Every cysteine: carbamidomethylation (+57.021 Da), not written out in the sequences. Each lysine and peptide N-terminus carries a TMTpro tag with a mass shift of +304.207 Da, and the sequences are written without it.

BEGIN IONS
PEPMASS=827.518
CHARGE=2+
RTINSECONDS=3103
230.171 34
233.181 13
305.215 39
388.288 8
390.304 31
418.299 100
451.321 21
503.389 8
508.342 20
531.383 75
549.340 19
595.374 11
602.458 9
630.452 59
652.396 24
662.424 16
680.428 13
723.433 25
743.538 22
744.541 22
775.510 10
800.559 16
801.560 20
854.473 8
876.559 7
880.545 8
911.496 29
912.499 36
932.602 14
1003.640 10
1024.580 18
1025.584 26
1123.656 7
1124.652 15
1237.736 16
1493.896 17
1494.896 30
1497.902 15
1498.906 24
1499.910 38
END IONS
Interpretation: LLVLGMAGSGK, probability 99%
Modified residues: only the fixed ones
Formula: C62[13C]14H134N14[15N]4O19S
Monoisotopic mass: 1653.0144 Da
Matched intensity: 56%
Bond coverage: 10 of 10
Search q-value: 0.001
Protein match: GPN-loop GTPase 1 (GPN1, Q9HCN4)
Location: 22-32
Measured neutral mass: 1653.021 Da
Specificity: one end was not made by the enzyme
Residues the ladder does not order: none
Ion assignments:
418.299  b1
531.383  b2
630.452  b3
305.215  intact tag
390.304  a1
911.496  y7
723.433  y5
652.396  y4
743.538  b4
451.321  y1
508.342  y2
1024.580  y8
800.559  b5
595.374  y3
602.458  a3
854.473  y6
503.389  a2
1123.656  y9

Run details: Taxon: Homo sapiens. Conditions of this sample: material: cells; health: childhood B cell precursor acute lymphoblastic leukemia; extract: soluble protein after heat treatment; fraction: 56. The enzyme used for digestion was trypsin. Instrument = Q Exactive HF; fragmentation = HCD.